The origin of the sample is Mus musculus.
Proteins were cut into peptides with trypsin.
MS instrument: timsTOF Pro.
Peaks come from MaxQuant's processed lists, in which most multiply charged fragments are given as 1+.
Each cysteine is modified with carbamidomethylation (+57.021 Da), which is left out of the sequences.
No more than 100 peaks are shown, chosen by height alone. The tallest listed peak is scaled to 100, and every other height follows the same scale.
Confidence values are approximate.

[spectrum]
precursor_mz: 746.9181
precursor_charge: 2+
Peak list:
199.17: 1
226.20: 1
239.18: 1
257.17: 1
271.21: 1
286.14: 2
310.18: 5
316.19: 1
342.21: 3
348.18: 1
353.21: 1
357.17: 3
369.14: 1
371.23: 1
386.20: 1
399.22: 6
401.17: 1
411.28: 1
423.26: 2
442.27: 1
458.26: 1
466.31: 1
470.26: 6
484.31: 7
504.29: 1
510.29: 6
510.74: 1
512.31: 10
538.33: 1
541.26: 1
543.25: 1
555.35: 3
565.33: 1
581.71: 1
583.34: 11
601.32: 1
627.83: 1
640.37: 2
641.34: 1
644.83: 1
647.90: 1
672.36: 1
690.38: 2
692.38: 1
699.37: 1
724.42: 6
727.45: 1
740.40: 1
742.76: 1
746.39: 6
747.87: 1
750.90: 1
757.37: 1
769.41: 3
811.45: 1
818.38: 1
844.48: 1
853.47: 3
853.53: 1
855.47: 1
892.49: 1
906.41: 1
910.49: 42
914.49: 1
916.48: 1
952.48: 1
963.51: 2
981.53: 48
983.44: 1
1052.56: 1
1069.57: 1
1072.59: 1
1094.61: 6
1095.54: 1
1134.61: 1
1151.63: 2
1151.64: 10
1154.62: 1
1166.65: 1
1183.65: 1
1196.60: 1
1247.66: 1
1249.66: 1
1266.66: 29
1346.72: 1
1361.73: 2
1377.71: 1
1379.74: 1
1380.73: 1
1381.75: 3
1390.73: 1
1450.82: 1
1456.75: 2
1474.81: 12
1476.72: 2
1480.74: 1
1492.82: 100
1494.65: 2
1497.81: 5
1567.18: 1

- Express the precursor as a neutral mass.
  Neutral mass: 1491.822 Da; formula: (m/z − 1.00728) × 2.

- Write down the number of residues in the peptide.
  Residue count: 13.

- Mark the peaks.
  286.14 internal IDG; 310.18 y2; 342.21 b3; 357.17 internal DGLA; 371.23 a4; 399.22 b4; 423.26 y3; 484.31 a5; 510.29 y4; 512.31 b5; 555.35 a6; 583.34 b6; 640.37 b7; 690.38 y12++; 724.42 y5; 769.41 b8; 853.47 y6; 910.49 y7; 963.51 y8-H2O; 981.53 y8; 1052.56 b10-H2O; 1094.61 y9; 1134.61 y10-NH3; 1151.63 y10; 1183.65 b11; 1266.66 y11; 1346.72 b12; 1361.73 y12-H2O; 1379.74 y12; 1492.82 p

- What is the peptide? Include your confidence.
  IIDGLAGEK[+86.0368]SIYK
Chance of being right: 90%
Alternatives: none

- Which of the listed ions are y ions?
  y2, y3, y4, y5, y6, y7, y8, y9, y10, y11 and y12.

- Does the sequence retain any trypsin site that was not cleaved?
  No missed cleavages.

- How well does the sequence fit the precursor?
  We calculate m/z 746.9165, so the error is +2.1 ppm.

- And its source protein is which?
  von Willebrand factor A domain-containing protein 8 (Vwa8, Q8CC88), residues 1684 to 1696.